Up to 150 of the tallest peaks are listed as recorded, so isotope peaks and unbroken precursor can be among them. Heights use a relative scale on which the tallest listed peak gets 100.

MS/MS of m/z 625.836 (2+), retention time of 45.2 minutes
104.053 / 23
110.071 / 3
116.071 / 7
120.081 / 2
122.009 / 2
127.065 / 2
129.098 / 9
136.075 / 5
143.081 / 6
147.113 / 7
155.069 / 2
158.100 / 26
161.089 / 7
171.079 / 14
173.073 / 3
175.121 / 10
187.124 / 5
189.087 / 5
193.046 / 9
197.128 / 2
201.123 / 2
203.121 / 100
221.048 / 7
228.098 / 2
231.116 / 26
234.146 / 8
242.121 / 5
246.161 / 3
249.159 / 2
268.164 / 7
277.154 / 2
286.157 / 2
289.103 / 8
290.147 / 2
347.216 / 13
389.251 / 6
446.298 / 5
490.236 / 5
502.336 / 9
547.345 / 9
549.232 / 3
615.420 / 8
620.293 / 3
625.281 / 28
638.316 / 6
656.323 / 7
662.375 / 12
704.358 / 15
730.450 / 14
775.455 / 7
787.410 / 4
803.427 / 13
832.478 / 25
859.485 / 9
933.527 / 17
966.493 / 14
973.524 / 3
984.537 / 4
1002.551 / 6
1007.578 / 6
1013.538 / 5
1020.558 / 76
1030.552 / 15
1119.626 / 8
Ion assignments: a2 (203.121), y10 (1020.558), b2 (231.116), y8 (832.478), immonium M (104.053), y9 (933.527), y6 (662.375), y5 (547.345), y11 (1119.626), y2 (234.146), y7 (775.455), y1 (147.113), y10-H2O (1002.551), internal ST (189.087), y4 (446.298), internal TV (201.123)
Interpretation: MVSTGLDTVLSK
P(correct): 99%
Not ruled out: none close
Molecular formula: C53H95N13O19S; Share of listed intensity explained: 49%; Backbone bonds with an ion: 10 of 11; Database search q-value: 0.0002; Protein match: Perilipin-2 (EOD39_11075, A0A662YSV9); Protein positions: 171-182
Further peaks fit a co-eluting peptide: C[Methylthio]AGNEDIITLR [z=2] - y1 (175.121), y3 (389.251), y4 (502.336), y5 (615.420), y6 (730.450), y7 (859.485), y9 (1030.552)

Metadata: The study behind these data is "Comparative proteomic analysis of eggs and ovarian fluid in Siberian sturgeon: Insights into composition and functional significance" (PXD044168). Sample from Acipenser baerii. Cleavage enzyme: trypsin. Data were collected on Orbitrap Exploris 480.